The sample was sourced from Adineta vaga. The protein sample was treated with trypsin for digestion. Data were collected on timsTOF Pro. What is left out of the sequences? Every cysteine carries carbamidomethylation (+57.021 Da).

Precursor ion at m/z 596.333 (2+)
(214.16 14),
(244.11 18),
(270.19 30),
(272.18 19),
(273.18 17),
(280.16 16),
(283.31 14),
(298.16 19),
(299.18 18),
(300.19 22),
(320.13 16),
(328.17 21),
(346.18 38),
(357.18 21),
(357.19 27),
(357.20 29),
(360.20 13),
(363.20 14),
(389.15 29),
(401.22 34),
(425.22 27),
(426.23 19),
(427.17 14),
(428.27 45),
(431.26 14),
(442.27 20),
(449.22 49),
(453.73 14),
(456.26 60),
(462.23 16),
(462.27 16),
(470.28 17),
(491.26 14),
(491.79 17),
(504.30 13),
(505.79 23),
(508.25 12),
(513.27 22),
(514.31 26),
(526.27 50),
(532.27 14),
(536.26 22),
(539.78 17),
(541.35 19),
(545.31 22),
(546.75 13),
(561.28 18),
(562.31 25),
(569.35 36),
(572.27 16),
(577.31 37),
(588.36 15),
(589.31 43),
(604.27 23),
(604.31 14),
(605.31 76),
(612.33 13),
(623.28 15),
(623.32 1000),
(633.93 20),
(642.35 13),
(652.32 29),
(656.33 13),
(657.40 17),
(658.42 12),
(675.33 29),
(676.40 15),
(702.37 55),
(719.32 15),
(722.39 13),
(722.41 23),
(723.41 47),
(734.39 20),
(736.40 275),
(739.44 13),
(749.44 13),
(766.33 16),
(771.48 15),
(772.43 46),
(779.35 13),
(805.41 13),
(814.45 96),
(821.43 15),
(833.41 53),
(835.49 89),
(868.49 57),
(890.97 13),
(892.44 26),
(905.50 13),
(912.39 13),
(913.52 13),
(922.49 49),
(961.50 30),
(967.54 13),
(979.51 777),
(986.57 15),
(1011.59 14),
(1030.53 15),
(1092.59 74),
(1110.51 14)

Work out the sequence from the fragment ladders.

The precursor sits at m/z 596.333 with charge 2+, so the neutral mass is 1190.651 Da.

We read the y series from the C-terminus, starting from water plus a proton (19.018):
y? 425.22: +406.20 = a gap, not read here
y? 526.27: +101.05 = T
y? 623.32: +97.05 = P
y? 736.40: +113.08 = L/I
y? 922.49: +186.09 = W
y? 979.51: +57.02 = G
y? 1092.59: +113.08 = L/I
Step from the final y ion to the whole peptide (MH+): 99.07 = V

b-ion ladder, read starting at the N-terminus, from a single proton (1.007):
b? 270.19: +269.18 = a gap consistent with L/I + R
b? 456.26: +186.07 = W
b? 569.35: +113.09 = L/I

Result: VLGWLPT[406.20 Da], incomplete where a mass is shown. L is written for L/I.

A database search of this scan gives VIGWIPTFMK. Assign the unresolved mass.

406.20 = FMK (calculated 406.204)
Whole peptide: calculated 1190.652 Da, measured 1190.651.

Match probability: 0.99
Annotation: [(270.19, "b3"), (328.17, "int(PTF-18)"), (346.18, "int(PTF)"), (425.22, "y3"), (428.27, "a4"), (456.26, "b4"), (470.28, "int(IGWI)"), (526.27, "y4"), (541.35, "a5"), (569.35, "b5"), (605.31, "y5-18"), (623.32, "y5"), (736.40, "y6"), (749.44, "b7-18"), (922.49, "y7"), (961.50, "y8-18"), (979.51, "y8"), (1092.59, "y9")]